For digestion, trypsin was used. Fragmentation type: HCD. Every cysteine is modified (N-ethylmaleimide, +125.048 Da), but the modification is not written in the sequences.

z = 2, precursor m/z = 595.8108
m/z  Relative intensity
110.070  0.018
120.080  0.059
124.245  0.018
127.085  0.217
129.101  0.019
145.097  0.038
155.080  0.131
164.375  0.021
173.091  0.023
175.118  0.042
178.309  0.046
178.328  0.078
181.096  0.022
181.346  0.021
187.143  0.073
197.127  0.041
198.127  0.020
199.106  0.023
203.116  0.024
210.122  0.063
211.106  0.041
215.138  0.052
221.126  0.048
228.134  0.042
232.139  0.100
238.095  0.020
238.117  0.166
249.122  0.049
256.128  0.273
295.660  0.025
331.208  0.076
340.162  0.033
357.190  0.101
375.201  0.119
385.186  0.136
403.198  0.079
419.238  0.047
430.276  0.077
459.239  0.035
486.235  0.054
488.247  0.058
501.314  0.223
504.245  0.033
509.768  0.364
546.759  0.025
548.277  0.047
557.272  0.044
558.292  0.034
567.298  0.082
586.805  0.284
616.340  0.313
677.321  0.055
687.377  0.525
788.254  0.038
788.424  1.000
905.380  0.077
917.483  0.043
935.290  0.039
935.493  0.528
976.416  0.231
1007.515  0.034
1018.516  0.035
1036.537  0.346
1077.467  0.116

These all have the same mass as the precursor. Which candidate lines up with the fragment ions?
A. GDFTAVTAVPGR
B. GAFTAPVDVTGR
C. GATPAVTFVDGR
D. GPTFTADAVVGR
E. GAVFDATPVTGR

D

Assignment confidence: 0.99
Marked peaks: 788.424 y8, 935.493 y9, 687.377 y7, 509.768 y10-H2O++, 1036.537 y10, 616.340 y6, 586.805 precursor-H2O++, 256.128 b3, 501.314 y5, 127.085 a2, 238.117 b3-H2O, 385.186 b4-H2O, 155.080 b2, 375.201 a4, 232.139 y2, 567.298 y11++, 403.198 b4, 430.276 y4, 331.208 y3, 120.080 imm(F), 486.235 b5-H2O, 249.122 internal TF, 221.126 internal TF-CO, 557.272 b6-H2O, 917.483 y9-H2O, 175.118 y1, 228.134 a3, 145.097 internal TA-CO, 459.239 y9-H2O++, 558.292 y11-H2O++, 504.245 b5, 173.091 internal TA, 199.106 internal PT, 181.096 internal PT-H2O